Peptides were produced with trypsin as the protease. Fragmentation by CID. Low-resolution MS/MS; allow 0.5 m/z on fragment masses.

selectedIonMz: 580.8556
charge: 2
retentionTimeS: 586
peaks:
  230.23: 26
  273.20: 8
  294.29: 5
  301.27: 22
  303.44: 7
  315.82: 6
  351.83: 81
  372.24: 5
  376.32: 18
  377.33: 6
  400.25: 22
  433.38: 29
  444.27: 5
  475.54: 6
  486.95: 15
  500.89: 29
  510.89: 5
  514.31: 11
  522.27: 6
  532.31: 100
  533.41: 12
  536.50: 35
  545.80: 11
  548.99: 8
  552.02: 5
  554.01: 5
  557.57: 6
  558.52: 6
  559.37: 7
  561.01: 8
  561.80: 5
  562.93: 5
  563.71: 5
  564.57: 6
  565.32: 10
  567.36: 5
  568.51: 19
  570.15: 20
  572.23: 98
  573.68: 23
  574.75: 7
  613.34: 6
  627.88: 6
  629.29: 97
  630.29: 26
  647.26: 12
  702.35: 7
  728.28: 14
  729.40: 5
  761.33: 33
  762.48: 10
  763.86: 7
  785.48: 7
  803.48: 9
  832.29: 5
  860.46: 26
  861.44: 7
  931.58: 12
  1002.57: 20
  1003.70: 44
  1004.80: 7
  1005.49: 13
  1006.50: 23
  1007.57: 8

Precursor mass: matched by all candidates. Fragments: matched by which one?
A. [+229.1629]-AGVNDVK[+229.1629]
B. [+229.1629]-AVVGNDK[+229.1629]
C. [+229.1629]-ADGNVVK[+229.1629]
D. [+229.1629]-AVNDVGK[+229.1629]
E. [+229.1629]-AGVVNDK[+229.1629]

D fits best. Matched b and y fragment ions: 6 for A, 6 for B, 6 for C, 12 for D and 5 for E.

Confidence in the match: firm
Peak annotations:
- 376.32: y1
- 433.38: y2
- 532.31: y3
- 647.26: y4
- 761.33: y5
- 860.46: y6
- 301.27: b1
- 400.25: b2
- 514.31: b3
- 629.29: b4
- 728.28: b5
- 785.48: b6
- 273.20: a1
- 372.24: a2
- 572.23: p-H2O++
- 377.33: y1 iso1
- 533.41: y3 iso1
- 630.29: b4 iso1
- 729.40: b5 iso1
- 762.48: y5 iso1
- 861.44: y6 iso1